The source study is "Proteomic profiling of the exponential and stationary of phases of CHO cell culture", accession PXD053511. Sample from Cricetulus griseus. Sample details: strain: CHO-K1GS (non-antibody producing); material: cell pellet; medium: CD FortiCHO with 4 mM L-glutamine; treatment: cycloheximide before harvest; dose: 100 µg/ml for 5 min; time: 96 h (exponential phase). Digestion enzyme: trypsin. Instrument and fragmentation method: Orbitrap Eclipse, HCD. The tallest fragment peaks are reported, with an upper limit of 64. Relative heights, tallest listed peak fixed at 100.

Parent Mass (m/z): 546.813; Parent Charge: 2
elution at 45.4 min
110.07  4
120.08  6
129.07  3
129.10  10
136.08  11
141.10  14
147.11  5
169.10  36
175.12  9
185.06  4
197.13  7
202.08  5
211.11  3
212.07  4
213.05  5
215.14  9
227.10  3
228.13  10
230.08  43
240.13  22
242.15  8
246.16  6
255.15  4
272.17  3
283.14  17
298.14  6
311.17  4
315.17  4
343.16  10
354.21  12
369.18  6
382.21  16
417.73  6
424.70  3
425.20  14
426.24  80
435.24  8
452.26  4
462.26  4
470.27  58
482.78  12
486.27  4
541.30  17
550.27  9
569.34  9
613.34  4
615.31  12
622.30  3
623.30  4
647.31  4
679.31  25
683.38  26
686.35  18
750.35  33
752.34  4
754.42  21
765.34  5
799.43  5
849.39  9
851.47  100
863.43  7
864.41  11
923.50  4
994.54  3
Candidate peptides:
  GALPANVPTPR, 99%
Modifications: none | Molecular formula: C48H81N15O14 | Calculated monoisotopic mass: 1091.6087 Da | Bonds covered: 8 of 10
Fragment matches:
- y(1), 175.12
- y(2), 272.17
- y(4), 470.27
- y(5), 569.34
- y(6), 683.38
- y(7), 754.42
- y(8), 851.47
- y(8)²⁺, 426.24
- y(9)²⁺, 482.78
- b(2), 129.07
- b(3), 242.15
- y(2)-NH3, 255.15
- y(4)-H2O, 452.26
- y(8)-NH3²⁺, 417.73
- internal PA-CO, 141.10
- internal PA, 169.10
- internal VP, 197.13
- internal PAN, 283.14
- internal NVP, 311.17
- internal PANV, 382.21
Another precursor seems to contribute: DNLAEDIM[Oxidation]R, charge 2, m/z 546.75; its peaks: b(2) 230.08, b(3) 343.16, y(3) 435.24, y(4) 550.27, y(5) 679.31, y(6) 750.35, y(7) 863.43